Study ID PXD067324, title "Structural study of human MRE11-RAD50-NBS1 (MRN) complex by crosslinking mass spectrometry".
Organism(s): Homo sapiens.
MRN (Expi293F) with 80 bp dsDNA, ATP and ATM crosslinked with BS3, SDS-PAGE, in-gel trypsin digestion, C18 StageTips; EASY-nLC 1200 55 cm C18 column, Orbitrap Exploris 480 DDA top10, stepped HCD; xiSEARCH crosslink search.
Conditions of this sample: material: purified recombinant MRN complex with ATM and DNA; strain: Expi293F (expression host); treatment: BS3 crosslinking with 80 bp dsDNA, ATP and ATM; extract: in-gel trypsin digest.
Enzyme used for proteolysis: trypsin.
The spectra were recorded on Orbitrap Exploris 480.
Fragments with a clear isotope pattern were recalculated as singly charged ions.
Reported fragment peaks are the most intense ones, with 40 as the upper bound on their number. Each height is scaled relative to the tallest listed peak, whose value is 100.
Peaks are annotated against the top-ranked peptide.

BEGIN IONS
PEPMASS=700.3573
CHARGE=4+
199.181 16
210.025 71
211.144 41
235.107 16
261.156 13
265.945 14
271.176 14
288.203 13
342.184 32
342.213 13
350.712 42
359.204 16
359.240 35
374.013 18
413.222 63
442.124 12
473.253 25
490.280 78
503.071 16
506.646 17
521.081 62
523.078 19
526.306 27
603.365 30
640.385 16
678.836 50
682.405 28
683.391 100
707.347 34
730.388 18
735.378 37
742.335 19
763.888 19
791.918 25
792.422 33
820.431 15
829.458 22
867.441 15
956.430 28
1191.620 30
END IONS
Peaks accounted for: {"342.213": "a3", "359.204": "y3", "678.836": "y12^2+", "730.388": "y6", "735.378": "y13^2+", "742.335": "b6", "791.918": "y14^2+", "792.422": "y14^2+ isotope", "867.441": "y7", "956.430": "b8"}
Peptide candidates: {"[+57.0215]-LAQENEVDFILLGGDLFHENKPSR": "speculative", "LAQENE[+57.0215]VDFILLGGDLFHENKPSR": "speculative", "LAQE[+57.0215]NEVDFILLGGDLFHENKPSR": "speculative"}
Measured neutral mass: 2797.400 Da